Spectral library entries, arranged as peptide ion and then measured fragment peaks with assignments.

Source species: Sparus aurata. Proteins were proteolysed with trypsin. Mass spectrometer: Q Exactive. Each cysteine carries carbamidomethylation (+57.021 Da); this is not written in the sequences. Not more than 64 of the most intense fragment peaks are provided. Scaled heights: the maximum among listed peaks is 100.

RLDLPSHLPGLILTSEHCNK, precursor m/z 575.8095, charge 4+
159.09/31
169.13/21
173.13/33
175.12/37
185.13/26
185.16/95
187.14/28
197.13/27
199.18/30
200.14/20
201.12/77
212.10/21
213.09/44
213.16/35
215.14/39
218.15/30
226.15/24
229.12/49
234.14/43
235.12/27
237.13/20
242.15/20
244.16/100
268.16/57 "int. LPG"
300.15/36
312.18/38
326.17/20 "int. DLP"
347.23/23
353.25/19
381.25/24 "int. LPGL"
385.22/26 "b3"
396.23/46
401.22/35 "b7-H2O 2+"
410.23/53 "b7 2+"
448.27/25
454.30/24
466.77/33 "b8 2+"
494.80/31
496.28/45
498.30/20 "b4"
499.79/25
543.32/40
558.24/21 "y4"
561.36/28
567.32/47
600.35/44 "b11 2+"
620.28/60
640.38/24
650.36/65
652.37/20
664.37/20 "b6-H2O"
668.37/83
682.38/66 "b6"
684.85/29 "y12 2+"
766.43/27
774.32/29 "y6"
819.45/24 "b7"
836.41/21
851.53/30
875.36/46 "y7"
882.46/38
932.53/36 "b8"
988.44/35 "y8"
1085.64/43
Confidence: 0.99

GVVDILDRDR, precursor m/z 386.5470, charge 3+
84.04/6
84.08/7
86.10/56 "imm L/I"
88.04/2 "imm D"
102.05/6
104.05/2
110.07/3
112.09/5 "imm R-NH3"
120.08/10
129.10/100 "a2"
130.09/4
136.08/2
143.12/2
147.11/6
157.10/17 "b2"
158.09/2 "y1-NH3"
169.10/3
175.12/23 "y1"
185.16/10
186.12/2
187.11/4 "int. VD-CO"
187.14/2
197.13/4
199.18/3
201.12/10 "int. DI-CO"
204.13/5
213.16/3
215.10/6 "int. VD"
215.14/5
223.63/21 "y3 2+"
229.12/3 "int. DI"
235.11/6
243.13/3
257.25/8
260.20/3
264.68/2
272.13/2 "y2-H2O"
290.14/3 "y2"
317.22/4
328.18/2 "int. VDI"
329.19/4
337.68/5 "y5 2+"
393.22/2
394.22/44 "y6 2+"
400.26/2
428.26/2
430.30/2
443.22/2 "y7-NH3 2+"
451.74/30 "y7 2+"
456.32/2
457.32/3
501.27/51 "y8 2+"
501.37/2
508.25/4
544.24/7 "y4-NH3"
559.34/5
613.33/3
657.33/8 "y5-NH3"
672.43/3
728.35/2
770.41/2 "y6-NH3"
827.42/4
845.43/2
885.44/3 "y7-NH3"
Confidence: 0.99

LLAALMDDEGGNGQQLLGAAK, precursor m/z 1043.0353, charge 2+
144.33/23
145.89/21
147.11/28 "y1"
147.24/20
190.38/18
196.44/26
199.18/42 "a2"
218.15/38 "y2"
227.17/73 "b2"
239.14/18
256.17/58 "int. LAA"
298.21/100 "b3"
341.25/55 "a4"
346.21/98 "y4"
369.25/100 "b4"
454.34/31
459.29/67 "y5"
571.01/24
879.58/23
885.51/32 "y9"
1056.58/43 "y11"
1113.60/33 "y12"
1114.60/46
1202.72/24
1232.01/28
1357.67/27 "y14"
1359.67/25
1472.70/84 "y15"
1603.73/92 "y16"
1716.84/29
2088.63/25
2117.97/29
Confidence: 0.99